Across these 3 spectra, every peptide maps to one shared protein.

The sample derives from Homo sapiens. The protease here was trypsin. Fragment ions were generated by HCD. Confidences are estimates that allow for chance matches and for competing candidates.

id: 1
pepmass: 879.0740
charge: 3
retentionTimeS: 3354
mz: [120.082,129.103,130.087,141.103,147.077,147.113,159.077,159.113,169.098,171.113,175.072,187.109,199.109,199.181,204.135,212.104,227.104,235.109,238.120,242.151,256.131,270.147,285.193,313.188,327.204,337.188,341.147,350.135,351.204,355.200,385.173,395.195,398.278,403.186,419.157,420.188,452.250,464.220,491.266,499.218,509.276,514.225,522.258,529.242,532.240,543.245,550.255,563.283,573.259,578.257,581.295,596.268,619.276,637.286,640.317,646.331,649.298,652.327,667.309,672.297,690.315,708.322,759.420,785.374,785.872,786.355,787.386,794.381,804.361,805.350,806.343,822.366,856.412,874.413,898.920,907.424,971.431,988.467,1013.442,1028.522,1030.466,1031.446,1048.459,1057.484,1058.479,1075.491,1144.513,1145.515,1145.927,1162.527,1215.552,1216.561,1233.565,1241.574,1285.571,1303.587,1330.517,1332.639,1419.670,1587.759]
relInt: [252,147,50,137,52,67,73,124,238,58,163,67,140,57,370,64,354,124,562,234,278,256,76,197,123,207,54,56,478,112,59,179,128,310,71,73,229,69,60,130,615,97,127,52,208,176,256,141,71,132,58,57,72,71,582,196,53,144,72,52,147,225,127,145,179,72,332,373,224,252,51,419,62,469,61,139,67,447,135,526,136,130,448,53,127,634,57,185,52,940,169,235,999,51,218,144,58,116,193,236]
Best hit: SSLDFSANPEPASVASSNSFMGTFGK [almost certain]
Assigned peaks: 120.082 imm(F), 129.103 y1-18, 130.087 y1-17, 141.103 int. PA-28, 147.077 a2, 147.113 y1, 159.077 int. SA, 169.098 int. PA, 171.113 int. VA, 175.072 b2, 187.109 y2-17, 199.109 int. PE-28, 204.135 y2, 212.104 int. NP, 227.104 int. PE, 235.109 int. FS, 238.120 int. PAS-18, 256.131 int. PAS, 270.147 b3-18, 341.147 int. NPE, 350.135 int. DFS, 351.204 y3, 355.200 int. PASV, 385.173 b4-18, 395.195 int. PEPA, 403.186 b4, 420.188 int. FSAN, 452.250 y4, 491.266 y5-18, 509.276 y5, 522.258 a5, 529.242 y10-18^2, 532.240 b5-18, 550.255 b5, 573.259 y11-17^2, 581.295 int. PEPASV, 619.276 b6-18, 637.286 b6, 640.317 y6, 690.315 b7-18, 708.322 b7, 785.374 y16-18^2, 785.872 y16-17^2, 787.386 y7, 794.381 y16^2, 804.361 b8-18, 805.350 b8-17, 822.366 b8, 856.412 y8-18, 874.413 y8, 898.920 y18-17^2, 907.424 y18^2, 971.431 y9-17, 988.467 y9, 1030.466 b10-18, 1031.446 b10-17, 1048.459 b10, 1057.484 y10-18, 1058.479 y10-17, 1075.491 y10, 1144.513 y11-18, 1145.515 b11, 1162.527 y11, 1215.552 y12-18, 1216.561 b12, 1233.565 y12, 1285.571 b13-18, 1303.587 b13, 1332.639 y13, 1419.670 y14, 1587.759 y16

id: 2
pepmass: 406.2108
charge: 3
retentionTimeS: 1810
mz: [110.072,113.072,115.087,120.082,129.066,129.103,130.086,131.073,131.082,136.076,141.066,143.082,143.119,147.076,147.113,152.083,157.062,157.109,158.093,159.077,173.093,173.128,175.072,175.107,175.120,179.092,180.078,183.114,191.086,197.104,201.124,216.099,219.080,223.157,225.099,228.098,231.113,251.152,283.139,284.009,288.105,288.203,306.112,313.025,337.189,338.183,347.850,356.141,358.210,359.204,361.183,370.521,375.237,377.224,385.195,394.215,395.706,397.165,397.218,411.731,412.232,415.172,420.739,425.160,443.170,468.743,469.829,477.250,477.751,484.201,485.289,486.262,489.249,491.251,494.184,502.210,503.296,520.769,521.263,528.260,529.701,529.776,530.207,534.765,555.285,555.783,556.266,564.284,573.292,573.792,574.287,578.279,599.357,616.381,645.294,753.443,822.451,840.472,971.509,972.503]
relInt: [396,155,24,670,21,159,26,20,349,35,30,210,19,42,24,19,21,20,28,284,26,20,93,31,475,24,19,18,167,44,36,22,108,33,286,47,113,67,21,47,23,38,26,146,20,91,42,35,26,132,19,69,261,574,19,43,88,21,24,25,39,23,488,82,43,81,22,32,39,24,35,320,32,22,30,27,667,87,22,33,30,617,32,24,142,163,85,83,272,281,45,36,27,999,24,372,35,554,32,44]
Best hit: ASSMSHLQSLR [almost certain]
Assigned peaks: 110.072 imm(H), 131.082 a2, 141.066 b2-18, 147.076 int. SS-28, 157.062 int. SS-18, 157.109 y1-18, 158.093 y1-17, 159.077 b2, 173.128 int. SL-28, 175.072 int. SS, 175.120 y1, 183.114 int. SL-18, 191.086 int. SM-28, 197.104 int. SH-28, 201.124 int. SL, 216.099 int. QS, 219.080 int. SM, 223.157 int. HL-28, 225.099 int. SH, 228.098 b3-18, 251.152 int. HL, 288.105 int. SSM-18, 288.203 y2, 306.112 int. SSM, 338.183 int. SHL, 356.141 int. MSH, 358.210 y3-17, 375.237 y3, 377.224 y6^2, 411.731 y7-18^2, 420.739 y7^2, 443.170 int. SMSH, 477.250 y8-18^2, 477.751 y8-17^2, 485.289 y4-18, 486.262 y8^2, 503.296 y4, 520.769 y9-18^2, 521.263 y9-17^2, 529.776 y9^2, 564.284 y10-18^2, 573.292 y10^2, 573.792 y10^2+i, 599.357 y5-17, 616.381 y5, 753.443 y6, 840.472 y7, 971.509 y8

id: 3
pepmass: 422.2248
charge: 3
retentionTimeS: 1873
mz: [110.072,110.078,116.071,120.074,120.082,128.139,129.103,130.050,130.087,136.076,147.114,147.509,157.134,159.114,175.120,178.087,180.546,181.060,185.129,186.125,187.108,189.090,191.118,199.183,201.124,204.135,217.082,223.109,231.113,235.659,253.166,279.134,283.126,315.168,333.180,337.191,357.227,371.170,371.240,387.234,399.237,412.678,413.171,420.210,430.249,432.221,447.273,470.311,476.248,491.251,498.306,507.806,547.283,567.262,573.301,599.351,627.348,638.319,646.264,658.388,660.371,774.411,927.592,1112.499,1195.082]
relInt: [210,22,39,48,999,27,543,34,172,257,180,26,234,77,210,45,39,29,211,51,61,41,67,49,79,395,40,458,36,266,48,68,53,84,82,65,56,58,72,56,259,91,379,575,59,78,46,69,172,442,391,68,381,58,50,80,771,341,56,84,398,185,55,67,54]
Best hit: LREVEFASEGK [almost certain]
Assigned peaks: 120.082 imm(F), 129.103 y1-18, 130.087 y1-17, 147.114 y1, 186.125 y2-18, 187.108 y2-17, 191.118 b3-18^2, 204.135 y2, 217.082 int. SE, 253.166 b2-17, 315.168 y3-18, 333.180 y3, 371.240 a3, 399.237 b3, 420.210 y4, 470.311 a4, 491.251 y5, 498.306 b4, 599.351 a5, 627.348 b5, 638.319 y6, 774.411 b6

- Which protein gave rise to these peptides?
  Leucine-rich repeats and immunoglobulin-like domains protein 3 (LRIG3, Q6UXM1).

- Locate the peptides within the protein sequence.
  ASSMSHLQSLR (91-101), LREVEFASEGK (568-578), SSLDFSANPEPASVASSNSFMGTFGK (1018-1043).

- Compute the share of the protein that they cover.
  48 of the 1119 residues, or 4%.